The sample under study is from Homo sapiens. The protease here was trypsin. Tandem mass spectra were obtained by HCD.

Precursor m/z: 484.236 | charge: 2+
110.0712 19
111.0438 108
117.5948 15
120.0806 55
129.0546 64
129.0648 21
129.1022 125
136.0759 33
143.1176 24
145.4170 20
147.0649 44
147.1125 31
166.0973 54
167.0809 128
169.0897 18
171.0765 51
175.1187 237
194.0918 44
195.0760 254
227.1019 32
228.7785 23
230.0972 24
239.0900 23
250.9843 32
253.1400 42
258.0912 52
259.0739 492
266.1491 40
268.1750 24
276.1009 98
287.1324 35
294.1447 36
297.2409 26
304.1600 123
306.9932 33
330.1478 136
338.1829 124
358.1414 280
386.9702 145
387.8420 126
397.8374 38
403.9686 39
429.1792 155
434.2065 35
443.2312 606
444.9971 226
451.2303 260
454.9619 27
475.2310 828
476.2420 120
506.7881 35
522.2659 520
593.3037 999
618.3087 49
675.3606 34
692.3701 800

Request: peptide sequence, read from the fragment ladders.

The 2+ precursor at m/z 484.236 corresponds to a neutral mass of 966.457 Da.

y series, reading in from the C-terminus, initial value water plus a proton (19.018):
y1 175.1187: +156.1009 = R
y2 304.1600: +129.0413 = E
y3 451.2303: +147.0703 = F
y4 522.2659: +71.0356 = A
y5 593.3037: +71.0378 = A
y6 692.3701: +99.0664 = V
From the final y ion to the full peptide (MH+): 275.09 = a gap, perhaps M(+15.99) + Q

Putting the steps together: (275.09 Da)VAAFER. This is not a full sequence.

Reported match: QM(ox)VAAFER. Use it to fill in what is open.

QM(ox) weighs 275.094, for the gap of 275.09.
Its calculated mass is 966.459 Da, and the precursor gives 966.457.

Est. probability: 99%
Peak labels: 175.1187 [y1], 304.1600 [y2], 451.2303 [y3], 522.2659 [y4], 593.3037 [y5], 692.3701 [y6], 276.1009 [b2], 287.1324 [y2-NH3], 434.2065 [y3-NH3], 258.0912 [b2-H2O], 259.0739 [b2-NH3], 358.1414 [b3-NH3], 429.1792 [b4-NH3], 475.2310 [precursor-H2O^2], 120.0806 [F immonium]